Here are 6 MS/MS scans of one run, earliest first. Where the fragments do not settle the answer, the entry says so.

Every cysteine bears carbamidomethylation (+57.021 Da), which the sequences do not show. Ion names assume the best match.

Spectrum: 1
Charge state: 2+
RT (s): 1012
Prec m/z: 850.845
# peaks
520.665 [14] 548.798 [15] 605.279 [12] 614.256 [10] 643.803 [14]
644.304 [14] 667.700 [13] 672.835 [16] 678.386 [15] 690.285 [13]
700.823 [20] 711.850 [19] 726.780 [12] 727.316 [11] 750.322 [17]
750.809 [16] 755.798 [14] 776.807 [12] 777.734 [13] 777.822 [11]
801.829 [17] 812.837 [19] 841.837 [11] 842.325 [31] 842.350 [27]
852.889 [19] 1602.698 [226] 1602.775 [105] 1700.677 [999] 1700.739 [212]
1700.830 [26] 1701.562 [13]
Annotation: {"y12-98^2+": 643.80, "y13-98^2+": 700.82, "precursor-18^2+": 841.84, "precursor-17^2+": 842.33, "precursor": 1700.68, "y12-98^2+ isotope": 644.30}
Best candidate: SDNLSDSSHS[+79.9663]EISSR
Estimated confidence: 0.15
Next best: SDNLSDSSHSEIS[+79.9663]SR, probability 0.10; SDNLSDSSHSEISS[+79.9663]R, probability 0.10; SDNLSDSS[+79.9663]HSEISSR, probability 0.05
The fragments leave the site open.

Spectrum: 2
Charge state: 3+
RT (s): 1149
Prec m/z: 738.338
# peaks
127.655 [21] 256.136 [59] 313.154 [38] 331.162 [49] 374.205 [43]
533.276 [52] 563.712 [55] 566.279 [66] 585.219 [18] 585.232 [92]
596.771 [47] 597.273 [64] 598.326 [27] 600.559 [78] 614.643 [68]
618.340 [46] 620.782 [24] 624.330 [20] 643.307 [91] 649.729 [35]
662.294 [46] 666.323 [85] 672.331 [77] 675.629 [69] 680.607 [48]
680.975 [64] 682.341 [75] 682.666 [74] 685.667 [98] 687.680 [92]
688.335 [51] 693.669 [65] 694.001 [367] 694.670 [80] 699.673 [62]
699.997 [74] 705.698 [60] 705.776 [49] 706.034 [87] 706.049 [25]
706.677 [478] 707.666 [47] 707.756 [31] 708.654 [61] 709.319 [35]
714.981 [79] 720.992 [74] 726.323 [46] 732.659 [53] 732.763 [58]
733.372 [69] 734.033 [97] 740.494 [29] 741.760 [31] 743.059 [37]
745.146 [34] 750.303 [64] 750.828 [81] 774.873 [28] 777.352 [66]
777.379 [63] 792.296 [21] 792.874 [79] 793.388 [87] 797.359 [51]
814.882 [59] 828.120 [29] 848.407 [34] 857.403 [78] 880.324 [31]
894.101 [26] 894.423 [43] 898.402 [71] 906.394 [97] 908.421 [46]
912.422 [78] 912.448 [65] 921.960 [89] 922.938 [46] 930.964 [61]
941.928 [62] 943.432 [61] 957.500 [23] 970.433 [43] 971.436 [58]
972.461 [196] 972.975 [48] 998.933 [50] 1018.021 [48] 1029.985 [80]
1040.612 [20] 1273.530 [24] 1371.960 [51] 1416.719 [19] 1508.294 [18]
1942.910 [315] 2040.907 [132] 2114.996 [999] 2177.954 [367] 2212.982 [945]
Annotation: {"y5": 585.23, "y10^2+": 596.77, "y13^2+": 777.35, "y15^2+": 906.39, "y16^2+": 941.93, "y17^2+": 970.43, "y18": 2040.91, "b4": 331.16, "b12": 1273.53, "b14^2+": 750.83, "b15^2+": 814.88, "y9-98": 957.50, "y14-98^2+": 792.87, "y15-98^2+": 857.40, "y18-98": 1942.91, "b4-18": 313.15, "b17-17^2+": 898.40, "precursor-17^3+": 732.66, "precursor": 2212.98, "y10^2+ isotope": 597.27}
Best candidate: ATTGAEETLM[+15.9949]HDQVKPSSS[+79.9663]K
Estimated confidence: 0.50
Next best: ATTGAEETLM[+15.9949]HDQVKPS[+79.9663]SSK, probability 0.25; ATTGAEETLM[+15.9949]HDQVKPSS[+79.9663]SK, probability 0.20
The fragments leave the site open.

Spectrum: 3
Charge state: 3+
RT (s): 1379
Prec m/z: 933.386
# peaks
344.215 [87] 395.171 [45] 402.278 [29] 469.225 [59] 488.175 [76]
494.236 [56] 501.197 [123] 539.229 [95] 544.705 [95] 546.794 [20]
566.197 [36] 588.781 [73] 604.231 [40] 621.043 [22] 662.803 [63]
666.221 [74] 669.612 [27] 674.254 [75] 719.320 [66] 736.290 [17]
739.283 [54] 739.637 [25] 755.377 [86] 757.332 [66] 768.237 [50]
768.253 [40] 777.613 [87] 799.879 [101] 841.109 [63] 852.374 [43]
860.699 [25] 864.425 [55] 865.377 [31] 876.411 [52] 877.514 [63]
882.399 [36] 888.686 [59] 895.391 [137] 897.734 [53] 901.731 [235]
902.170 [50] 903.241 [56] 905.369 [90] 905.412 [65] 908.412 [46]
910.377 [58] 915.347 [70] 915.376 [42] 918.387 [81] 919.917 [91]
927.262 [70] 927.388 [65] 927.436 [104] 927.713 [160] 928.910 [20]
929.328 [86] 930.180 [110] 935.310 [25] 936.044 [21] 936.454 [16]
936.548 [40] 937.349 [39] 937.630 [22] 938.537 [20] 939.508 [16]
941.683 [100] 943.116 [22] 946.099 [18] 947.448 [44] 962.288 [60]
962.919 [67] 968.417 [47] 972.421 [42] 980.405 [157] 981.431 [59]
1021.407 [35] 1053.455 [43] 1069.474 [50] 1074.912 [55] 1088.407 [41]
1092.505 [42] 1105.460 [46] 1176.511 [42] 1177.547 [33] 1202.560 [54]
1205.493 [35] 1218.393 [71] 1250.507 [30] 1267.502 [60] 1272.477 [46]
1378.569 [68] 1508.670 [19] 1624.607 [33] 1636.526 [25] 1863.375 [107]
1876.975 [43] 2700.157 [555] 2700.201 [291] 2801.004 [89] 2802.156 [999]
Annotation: {"y4": 566.20, "y8^2+": 501.20, "y9": 1088.41, "y9^2+": 544.71, "y12^2+": 674.25, "b3": 395.17, "b4": 494.24, "b7": 865.38, "b8": 980.41, "b9^2+": 539.23, "b10": 1176.51, "b13": 1508.67, "y10-98": 1105.46, "y11-18": 1272.48, "y17-98^2+": 918.39, "b6-18": 719.32, "b18-17^2+": 962.92, "precursor-18^3+": 927.39, "precursor-17^3+": 927.71}
Best candidate: HQEVQDQDPVFQGSDSSGYQS[+79.9663]DHK
Estimated confidence: 0.90

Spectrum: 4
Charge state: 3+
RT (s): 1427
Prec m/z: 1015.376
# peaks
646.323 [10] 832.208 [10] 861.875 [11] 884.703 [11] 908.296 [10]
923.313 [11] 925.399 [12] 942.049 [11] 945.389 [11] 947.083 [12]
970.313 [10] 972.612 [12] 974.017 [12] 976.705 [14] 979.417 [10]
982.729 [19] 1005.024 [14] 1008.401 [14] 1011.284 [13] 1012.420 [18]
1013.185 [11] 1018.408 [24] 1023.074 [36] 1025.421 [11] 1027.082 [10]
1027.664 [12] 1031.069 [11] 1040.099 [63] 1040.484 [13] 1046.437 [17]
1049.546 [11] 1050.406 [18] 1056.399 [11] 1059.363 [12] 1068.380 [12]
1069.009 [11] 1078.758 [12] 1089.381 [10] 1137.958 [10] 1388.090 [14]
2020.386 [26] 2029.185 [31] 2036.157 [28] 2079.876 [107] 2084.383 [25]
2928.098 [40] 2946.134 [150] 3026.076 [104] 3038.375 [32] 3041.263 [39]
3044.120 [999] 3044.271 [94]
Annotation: {"y17^2+": 1137.96, "precursor-98^3+": 982.73, "precursor": 3044.12}
Best candidate: NEETS[+79.9663]EESQEDEKQDT[+79.9663]WEQQQMR
Estimated confidence: 0.20
Next best: NEETS[+79.9663]EES[+79.9663]QEDEKQDTWEQQQMR, probability 0.15; NEET[+79.9663]SEESQEDEKQDT[+79.9663]WEQQQMR, probability 0.10; NEET[+79.9663]SEES[+79.9663]QEDEKQDTWEQQQMR, probability 0.10
The fragments leave the site open.

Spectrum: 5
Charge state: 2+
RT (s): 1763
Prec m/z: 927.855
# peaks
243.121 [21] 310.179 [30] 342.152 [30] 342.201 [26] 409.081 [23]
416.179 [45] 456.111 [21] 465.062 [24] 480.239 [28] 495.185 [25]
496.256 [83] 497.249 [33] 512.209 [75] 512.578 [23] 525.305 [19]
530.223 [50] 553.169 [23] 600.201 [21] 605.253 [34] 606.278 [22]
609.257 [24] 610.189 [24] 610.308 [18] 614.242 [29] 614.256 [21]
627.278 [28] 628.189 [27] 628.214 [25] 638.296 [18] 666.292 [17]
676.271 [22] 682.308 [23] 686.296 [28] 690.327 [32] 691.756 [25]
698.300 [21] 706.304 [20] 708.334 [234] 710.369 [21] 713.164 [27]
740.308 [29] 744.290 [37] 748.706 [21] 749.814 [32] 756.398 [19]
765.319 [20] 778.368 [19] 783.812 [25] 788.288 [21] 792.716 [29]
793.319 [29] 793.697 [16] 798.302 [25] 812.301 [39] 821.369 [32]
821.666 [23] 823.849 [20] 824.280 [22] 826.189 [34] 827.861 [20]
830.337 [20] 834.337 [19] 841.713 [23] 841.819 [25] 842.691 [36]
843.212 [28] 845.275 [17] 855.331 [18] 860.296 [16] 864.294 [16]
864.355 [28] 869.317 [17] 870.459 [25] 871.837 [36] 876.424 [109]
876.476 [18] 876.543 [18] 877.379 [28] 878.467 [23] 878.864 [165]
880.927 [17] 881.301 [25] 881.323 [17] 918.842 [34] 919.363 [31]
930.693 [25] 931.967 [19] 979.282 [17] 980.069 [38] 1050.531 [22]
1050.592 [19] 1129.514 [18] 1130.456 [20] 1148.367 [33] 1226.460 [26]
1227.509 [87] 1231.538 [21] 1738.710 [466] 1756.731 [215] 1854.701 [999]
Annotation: {"y2": 310.18, "y3": 496.26, "y5": 708.33, "y7": 876.42, "y9": 1130.46, "y10": 1227.51, "y10^2+": 614.26, "y13^2+": 798.30, "y14^2+": 841.82, "b6": 628.19, "b9": 979.28, "y5-18": 690.33, "y10-98": 1129.51, "y10-18^2+": 605.25, "b5-98": 416.18, "b6-98": 530.22, "b6-18": 610.19, "b7-98": 627.28, "b9-98": 881.30, "a6": 600.20, "precursor-98^2+": 878.86, "precursor-18^2+": 918.84, "precursor": 1854.70, "int(SS[+79.9663]SN)": 456.11}
Best candidate: ATSS[+79.9663]SNPSS[+79.9663]PAPDWYK
Estimated confidence: 0.40
Next best: ATSSS[+79.9663]NPSS[+79.9663]PAPDWYK, probability 0.20; ATSS[+79.9663]SNPS[+79.9663]SPAPDWYK, probability 0.10; ATS[+79.9663]SSNPSS[+79.9663]PAPDWYK, probability 0.10
The fragments leave the site open.

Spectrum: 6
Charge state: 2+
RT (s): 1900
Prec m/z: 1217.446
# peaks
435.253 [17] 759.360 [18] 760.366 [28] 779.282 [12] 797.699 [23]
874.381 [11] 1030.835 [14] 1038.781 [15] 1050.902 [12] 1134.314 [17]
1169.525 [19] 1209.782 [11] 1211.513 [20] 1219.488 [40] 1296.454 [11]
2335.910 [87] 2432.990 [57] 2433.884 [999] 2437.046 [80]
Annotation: {"y6": 759.36, "y7": 874.38, "b10": 1296.45, "y10-98": 1169.53, "precursor": 2433.88}
Best candidate: [+42.0106]-ASYFDEHDCEPS[+79.9663]DPEQETR
Estimated confidence: 0.60

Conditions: organism=Homo sapiens. Recorded for this sample: strain: HEK293T; material: cell lysate; extract: TiO2 phosphopeptide enrichment; genotype: GFP only (control). Proteins were proteolysed with trypsin.